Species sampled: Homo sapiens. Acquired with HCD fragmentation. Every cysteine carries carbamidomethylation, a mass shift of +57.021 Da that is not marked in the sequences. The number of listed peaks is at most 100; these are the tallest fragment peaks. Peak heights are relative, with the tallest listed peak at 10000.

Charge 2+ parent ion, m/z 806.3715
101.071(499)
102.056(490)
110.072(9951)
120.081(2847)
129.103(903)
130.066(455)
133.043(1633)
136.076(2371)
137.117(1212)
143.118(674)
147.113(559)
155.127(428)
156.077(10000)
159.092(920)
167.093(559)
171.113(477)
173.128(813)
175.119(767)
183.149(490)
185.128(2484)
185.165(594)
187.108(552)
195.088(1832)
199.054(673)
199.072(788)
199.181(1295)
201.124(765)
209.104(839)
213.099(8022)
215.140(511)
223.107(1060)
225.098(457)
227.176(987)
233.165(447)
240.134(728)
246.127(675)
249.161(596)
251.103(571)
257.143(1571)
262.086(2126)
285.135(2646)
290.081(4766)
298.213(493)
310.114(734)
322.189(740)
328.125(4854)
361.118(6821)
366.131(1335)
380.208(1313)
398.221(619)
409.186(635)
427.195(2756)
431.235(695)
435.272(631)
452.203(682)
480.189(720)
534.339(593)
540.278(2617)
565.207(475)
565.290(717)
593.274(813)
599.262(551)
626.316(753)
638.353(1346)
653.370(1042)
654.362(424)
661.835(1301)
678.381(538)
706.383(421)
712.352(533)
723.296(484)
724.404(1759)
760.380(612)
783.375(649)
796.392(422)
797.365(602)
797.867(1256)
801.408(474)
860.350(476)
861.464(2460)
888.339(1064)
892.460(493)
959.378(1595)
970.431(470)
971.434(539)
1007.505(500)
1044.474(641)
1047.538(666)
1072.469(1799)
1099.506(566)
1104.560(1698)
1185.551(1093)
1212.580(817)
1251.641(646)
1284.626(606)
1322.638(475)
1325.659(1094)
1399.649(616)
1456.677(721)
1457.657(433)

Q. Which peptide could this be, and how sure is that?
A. {"CEAFGWHAIIVDGH": "99%"}

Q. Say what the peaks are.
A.
imm. E 102.056
imm. H 110.072
imm. F 120.081
a1 133.043
y1 156.077
imm. W 159.092
int(AI) 185.128
y2-H2O 195.088
int(II-CO) 199.181
int(HA) 209.104
y2 213.099
int(II) 227.176
a2 262.086
b2 290.081
int(AII) 298.213
y3-H2O 310.114
int(HAI) 322.189
y3 328.125
b3 361.118
y4-H2O 409.186
y4 427.195
y8^2 431.235
int(HAII) 435.272
int(GWHA) 452.203
b8^2 480.189
y5 540.278
b5 565.207
b10^2 593.274
y11^2 626.316
y6 653.370
y12^2 661.835
y7-H2O 706.383
y7 724.404
parent-H2O^2 797.365
parent-NH3^2 797.867
a7 860.350
y8 861.464
b7 888.339
b8 959.378
a9 1044.474
y9 1047.538
b9 1072.469
y10 1104.560
b10 1185.551
y11 1251.641
b11 1284.626
b12 1399.649
b13 1456.677

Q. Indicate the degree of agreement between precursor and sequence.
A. m/z (calc) = 806.3723; error = -1.0 ppm.

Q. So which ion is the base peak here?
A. That's y1 at m/z 156.077, in other words the last residue (H), charge 1+.

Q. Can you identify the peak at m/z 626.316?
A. Ion: y11^2. m/z: 626.316. Corresponds to the last 11 residues (FGWHAIIVDGH), charge 2+.

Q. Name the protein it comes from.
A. Transketolase (TKT, P29401), residues 206 to 219.